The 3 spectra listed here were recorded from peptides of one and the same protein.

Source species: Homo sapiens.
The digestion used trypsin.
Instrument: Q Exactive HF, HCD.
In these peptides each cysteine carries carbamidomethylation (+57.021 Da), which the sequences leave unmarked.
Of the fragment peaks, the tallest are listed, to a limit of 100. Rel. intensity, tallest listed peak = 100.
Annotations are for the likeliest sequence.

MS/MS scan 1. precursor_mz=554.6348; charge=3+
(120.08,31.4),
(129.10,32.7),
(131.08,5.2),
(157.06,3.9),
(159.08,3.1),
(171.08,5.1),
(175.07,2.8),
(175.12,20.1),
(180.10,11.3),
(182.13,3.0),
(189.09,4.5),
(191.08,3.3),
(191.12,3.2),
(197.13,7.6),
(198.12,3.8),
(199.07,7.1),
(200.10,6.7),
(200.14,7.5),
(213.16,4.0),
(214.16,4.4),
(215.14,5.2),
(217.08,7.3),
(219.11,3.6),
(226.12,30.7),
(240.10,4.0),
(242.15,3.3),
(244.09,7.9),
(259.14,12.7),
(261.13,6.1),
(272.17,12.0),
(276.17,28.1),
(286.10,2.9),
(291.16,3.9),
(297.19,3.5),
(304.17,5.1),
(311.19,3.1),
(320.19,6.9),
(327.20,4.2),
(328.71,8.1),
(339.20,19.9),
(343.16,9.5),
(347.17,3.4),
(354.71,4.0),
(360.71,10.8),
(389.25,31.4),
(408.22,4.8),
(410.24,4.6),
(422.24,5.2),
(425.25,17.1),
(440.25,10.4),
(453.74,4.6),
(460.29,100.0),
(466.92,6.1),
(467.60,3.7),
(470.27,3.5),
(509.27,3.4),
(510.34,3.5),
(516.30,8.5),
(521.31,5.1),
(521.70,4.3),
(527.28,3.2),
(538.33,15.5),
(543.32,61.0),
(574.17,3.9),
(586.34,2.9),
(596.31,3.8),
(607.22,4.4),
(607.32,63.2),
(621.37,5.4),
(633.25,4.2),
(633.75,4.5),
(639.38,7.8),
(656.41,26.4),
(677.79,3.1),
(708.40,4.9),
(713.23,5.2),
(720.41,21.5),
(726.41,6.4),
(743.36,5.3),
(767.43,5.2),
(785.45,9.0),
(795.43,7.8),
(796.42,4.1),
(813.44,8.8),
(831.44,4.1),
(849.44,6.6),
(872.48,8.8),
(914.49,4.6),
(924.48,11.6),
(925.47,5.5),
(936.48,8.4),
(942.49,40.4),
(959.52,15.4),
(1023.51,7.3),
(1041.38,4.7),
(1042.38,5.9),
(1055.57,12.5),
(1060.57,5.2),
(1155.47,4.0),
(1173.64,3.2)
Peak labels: 157.06 is int. SS-H2O; 171.08 is int. TS-H2O; 175.07 is int. SS; 175.12 is y1; 182.13 is b2-H2O; 189.09 is int. TS; 197.13 is int. LT-H2O; 198.12 is int. PQ-CO; 199.07 is int. SE-H2O; 200.14 is b2; 214.16 is int. QL-CO; 215.14 is int. LT; 217.08 is int. SE; 226.12 is int. PQ; 242.15 is int. QL; 259.14 is y2-NH3; 261.13 is int. LM[Oxidation]; 272.17 is y5-CH4SO 2+; 276.17 is y2; 297.19 is b3; 304.17 is y5 2+; 311.19 is b6-H2O 2+; 320.19 is b6 2+; 328.71 is y6-CH4SO 2+; 339.20 is int. PQL; 354.71 is b7-H2O 2+; 360.71 is y6 2+; 389.25 is y3; 408.22 is b4-NH3; 410.24 is int. APQL; 425.25 is b4; 440.25 is int. PQLT; 460.29 is y4; 510.34 is a5; 521.31 is b5-NH3; 527.28 is int. PQLTS; 538.33 is b5; 543.32 is y5-CH4SO; 607.32 is y5; 621.37 is b6-H2O; 639.38 is b6; 656.41 is y6-CH4SO; 708.40 is b7-H2O; 720.41 is y6; 726.41 is b7; 785.45 is a8; 795.43 is b8-H2O; 796.42 is b8-NH3; 813.44 is b8; 831.44 is y7-H2O; 849.44 is y7; 872.48 is y8-CH4SO; 914.49 is a9; 924.48 is b9-H2O; 925.47 is b9-NH3; 936.48 is y8; 942.49 is b9; 959.52 is y9-CH4SO; 1023.51 is y9; 1055.57 is b10; 1060.57 is y10-CH4SO; 1173.64 is y11-CH4SO
First choice: KAPQLTSSELM[Oxidation]AITR (prob. 0.99)

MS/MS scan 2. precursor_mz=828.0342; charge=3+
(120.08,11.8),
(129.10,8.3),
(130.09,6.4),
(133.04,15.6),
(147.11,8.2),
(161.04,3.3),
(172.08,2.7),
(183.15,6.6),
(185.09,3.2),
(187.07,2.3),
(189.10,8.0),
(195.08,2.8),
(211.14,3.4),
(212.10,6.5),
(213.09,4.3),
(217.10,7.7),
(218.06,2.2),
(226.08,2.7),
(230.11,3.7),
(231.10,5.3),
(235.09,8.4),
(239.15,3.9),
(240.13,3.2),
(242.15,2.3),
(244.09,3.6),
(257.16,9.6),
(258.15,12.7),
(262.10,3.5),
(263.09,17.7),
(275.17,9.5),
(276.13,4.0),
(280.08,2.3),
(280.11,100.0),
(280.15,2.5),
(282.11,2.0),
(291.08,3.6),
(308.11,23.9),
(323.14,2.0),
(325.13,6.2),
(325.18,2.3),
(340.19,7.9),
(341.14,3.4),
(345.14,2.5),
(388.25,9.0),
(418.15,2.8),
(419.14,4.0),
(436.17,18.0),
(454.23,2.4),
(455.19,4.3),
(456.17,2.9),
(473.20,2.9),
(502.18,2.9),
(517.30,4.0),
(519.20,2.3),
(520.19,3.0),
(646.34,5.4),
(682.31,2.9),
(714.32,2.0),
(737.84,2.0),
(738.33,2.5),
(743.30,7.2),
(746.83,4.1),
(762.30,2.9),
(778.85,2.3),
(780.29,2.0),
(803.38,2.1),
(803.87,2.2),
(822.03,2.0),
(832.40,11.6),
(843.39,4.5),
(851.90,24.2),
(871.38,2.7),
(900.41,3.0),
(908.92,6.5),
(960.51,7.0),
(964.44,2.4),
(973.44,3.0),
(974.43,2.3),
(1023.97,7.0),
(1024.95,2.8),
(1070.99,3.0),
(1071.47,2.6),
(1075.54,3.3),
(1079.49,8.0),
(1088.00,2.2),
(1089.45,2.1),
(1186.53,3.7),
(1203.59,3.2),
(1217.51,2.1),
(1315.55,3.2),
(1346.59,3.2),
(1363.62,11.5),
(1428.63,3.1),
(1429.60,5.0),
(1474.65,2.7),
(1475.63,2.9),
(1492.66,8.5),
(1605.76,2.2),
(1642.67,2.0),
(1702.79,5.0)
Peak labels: 120.08 is immonium F; 129.10 is y1-H2O; 130.09 is y1-NH3; 133.04 is a1; 147.11 is y1; 183.15 is int. PL-CO; 187.07 is int. GE; 211.14 is int. PL; 212.10 is int. NP; 213.09 is int. TE-H2O; 226.08 is int. EN-H2O; 230.11 is int. QT; 231.10 is int. TE; 242.15 is int. LQ; 244.09 is int. EN; 257.16 is y2-H2O; 258.15 is y2-NH3; 275.17 is y2; 276.13 is int. FQ; 280.11 is a2; 308.11 is b2; 323.14 is int. ENP-H2O; 340.19 is int. PLE; 341.14 is int. ENP; 345.14 is int. TEN; 388.25 is y3; 418.15 is b3-H2O; 419.14 is b3-NH3; 436.17 is b3; 454.23 is int. ENPL; 473.20 is int. QTEN; 517.30 is y4; 519.20 is b4-H2O; 520.19 is b4-NH3; 646.34 is y5; 682.31 is y11 2+; 737.84 is y12-H2O 2+; 738.33 is y12-NH3 2+; 743.30 is int. PLECQD; 746.83 is y12 2+; 762.30 is b6-H2O; 780.29 is b6; 803.38 is y13 2+; 822.03 is parent-H2O 3+; 832.40 is y7; 843.39 is y14-NH3 2+; 851.90 is y14 2+; 900.41 is y15-NH3 2+; 908.92 is y15 2+; 960.51 is y8; 964.44 is y16-H2O 2+; 973.44 is y16 2+; 1023.97 is y17 2+; 1075.54 is y9; 1079.49 is y18-NH3 2+; 1088.00 is y18 2+; 1203.59 is y10; 1346.59 is y11-NH3; 1363.62 is y11; 1474.65 is y12-H2O; 1475.63 is y12-NH3; 1492.66 is y12; 1605.76 is y13; 1702.79 is y14
First choice: CFQTENPLECQDKGEEELQK (prob. 0.99)

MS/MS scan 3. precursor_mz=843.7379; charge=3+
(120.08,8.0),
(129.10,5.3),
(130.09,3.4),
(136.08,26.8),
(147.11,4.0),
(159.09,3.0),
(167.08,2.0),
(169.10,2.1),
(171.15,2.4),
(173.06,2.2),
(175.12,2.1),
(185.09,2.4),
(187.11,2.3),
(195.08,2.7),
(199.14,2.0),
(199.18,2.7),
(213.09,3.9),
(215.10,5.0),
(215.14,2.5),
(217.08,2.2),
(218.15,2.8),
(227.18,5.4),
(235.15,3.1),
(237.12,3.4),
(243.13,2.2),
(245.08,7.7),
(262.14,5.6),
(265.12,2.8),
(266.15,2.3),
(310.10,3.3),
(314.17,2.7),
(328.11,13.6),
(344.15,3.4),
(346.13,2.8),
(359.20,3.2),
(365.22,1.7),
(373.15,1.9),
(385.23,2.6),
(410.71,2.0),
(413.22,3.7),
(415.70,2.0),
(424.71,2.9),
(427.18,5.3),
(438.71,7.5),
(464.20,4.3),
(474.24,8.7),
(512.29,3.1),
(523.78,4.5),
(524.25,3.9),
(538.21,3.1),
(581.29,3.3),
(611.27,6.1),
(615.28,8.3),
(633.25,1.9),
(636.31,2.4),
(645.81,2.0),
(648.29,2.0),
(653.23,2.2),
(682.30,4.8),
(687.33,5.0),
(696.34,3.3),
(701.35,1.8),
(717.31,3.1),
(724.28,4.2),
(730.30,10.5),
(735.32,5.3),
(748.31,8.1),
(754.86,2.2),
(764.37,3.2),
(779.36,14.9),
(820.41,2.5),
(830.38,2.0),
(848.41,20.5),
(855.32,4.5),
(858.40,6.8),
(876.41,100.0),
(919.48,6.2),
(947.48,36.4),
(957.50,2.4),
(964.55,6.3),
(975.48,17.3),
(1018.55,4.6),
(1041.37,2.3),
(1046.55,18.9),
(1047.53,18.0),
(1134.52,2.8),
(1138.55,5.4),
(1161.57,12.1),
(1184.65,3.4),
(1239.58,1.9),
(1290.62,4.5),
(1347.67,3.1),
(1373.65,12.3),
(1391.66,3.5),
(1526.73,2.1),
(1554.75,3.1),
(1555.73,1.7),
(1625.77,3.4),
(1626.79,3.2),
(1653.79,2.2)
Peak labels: 120.08 is immonium F; 129.10 is y1-H2O; 130.09 is y1-NH3; 136.08 is immonium Y; 147.11 is y1; 169.10 is int. PA; 171.15 is int. VV-CO; 187.11 is int. VD-CO; 199.14 is int. VV; 215.10 is int. VD; 217.08 is int. DE-CO; 237.12 is int. TY-CO; 245.08 is int. DE; 262.14 is y2; 265.12 is int. TY; 266.15 is int. PPA; 314.17 is int. VVD; 328.11 is int. DET-H2O; 344.15 is int. VDE; 346.13 is int. DET; 365.22 is int. VPPA; 413.22 is int. PPAF; 415.70 is b7-H2O 2+; 424.71 is b7 2+; 438.71 is y8 2+; 464.20 is y4; 474.24 is b8 2+; 523.78 is b9 2+; 581.29 is b10 2+; 611.27 is y5; 615.28 is int. PPAFSD; 633.25 is int. PAFSDD; 645.81 is b11 2+; 648.29 is b5; 682.30 is y6; 687.33 is b12-H2O 2+; 696.34 is b12 2+; 717.31 is b6-H2O; 735.32 is b6; 779.36 is y7; 820.41 is a7; 848.41 is b7; 858.40 is y8-H2O; 876.41 is y8; 919.48 is a8; 947.48 is b8; 975.48 is y9; 1018.55 is a9; 1046.55 is b9; 1134.52 is b20 2+; 1138.55 is y10; 1161.57 is b10; 1239.58 is y11; 1290.62 is b11; 1373.65 is b12-H2O; 1391.66 is b12; 1526.73 is a13; 1554.75 is b13; 1653.79 is b14
First choice: RPCFSSLVVDETYVPPAFSDDK (prob. 0.99)

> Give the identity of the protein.
Alpha-fetoprotein (AFP, P02771).

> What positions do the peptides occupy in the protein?
CFQTENPLECQDKGEEELQK (384-403), KAPQLTSSELMAITR (438-452), RPCFSSLVVDETYVPPAFSDDK (509-530).

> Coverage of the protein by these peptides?
That is 57 of 609 residues, so 9%.